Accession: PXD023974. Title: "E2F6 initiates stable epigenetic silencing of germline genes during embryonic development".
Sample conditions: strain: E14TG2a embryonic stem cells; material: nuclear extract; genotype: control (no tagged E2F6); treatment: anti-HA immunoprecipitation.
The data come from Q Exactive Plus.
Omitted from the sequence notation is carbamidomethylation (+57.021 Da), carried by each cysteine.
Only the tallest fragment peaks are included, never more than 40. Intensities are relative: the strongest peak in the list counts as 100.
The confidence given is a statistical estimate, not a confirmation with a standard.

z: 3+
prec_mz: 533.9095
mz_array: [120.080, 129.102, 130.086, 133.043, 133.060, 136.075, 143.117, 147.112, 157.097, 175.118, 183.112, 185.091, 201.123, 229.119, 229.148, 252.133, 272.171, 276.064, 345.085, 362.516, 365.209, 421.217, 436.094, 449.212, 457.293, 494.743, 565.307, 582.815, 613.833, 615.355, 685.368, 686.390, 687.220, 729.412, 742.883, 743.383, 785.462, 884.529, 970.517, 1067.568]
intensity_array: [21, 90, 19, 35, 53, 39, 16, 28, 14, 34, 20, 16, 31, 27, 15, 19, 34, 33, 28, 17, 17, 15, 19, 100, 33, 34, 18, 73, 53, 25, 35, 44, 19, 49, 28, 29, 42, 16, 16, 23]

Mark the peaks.
129.102 y1-H2O+; 582.815 y11++; 729.412 y6+; 133.043 imm. C(cam); 276.064 b2+; 147.112 y1+; 1067.568 y10+; 436.094 b3+; 252.133 internal PPG; 130.086 y1-NH3+; 687.220 b6+; 365.209 y6++; 970.517 y9+

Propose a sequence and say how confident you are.
- DCCPPGPSPDEKIK, confident

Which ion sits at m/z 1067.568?
The ion y10+ gives the peak at m/z 1067.568; it corresponds to the last 10 residues (PGPSPDEKIK), charge 1+.

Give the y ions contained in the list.
y1, y6, y9, y10 and y11.

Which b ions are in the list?
b2, b3 and b6.

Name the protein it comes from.
Leukocyte receptor cluster member 1 homolog (Leng1, Q9DB98), residues 139 to 152.